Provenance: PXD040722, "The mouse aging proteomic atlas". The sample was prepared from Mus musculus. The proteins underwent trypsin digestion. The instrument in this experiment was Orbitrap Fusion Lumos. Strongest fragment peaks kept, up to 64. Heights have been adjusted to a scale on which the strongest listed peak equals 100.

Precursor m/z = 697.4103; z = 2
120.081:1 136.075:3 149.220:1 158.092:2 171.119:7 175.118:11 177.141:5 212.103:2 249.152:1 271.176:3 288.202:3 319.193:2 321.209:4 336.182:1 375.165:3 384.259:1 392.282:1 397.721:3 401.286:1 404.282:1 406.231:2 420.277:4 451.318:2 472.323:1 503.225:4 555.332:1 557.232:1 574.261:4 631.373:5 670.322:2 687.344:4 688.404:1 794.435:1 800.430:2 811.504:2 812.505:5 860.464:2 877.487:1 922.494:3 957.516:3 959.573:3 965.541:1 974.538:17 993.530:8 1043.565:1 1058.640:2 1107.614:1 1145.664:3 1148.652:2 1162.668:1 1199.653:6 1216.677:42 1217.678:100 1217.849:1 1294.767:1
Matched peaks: nothing assigned
Interpretation: no confident match
Neutral mass: 1392.806 Da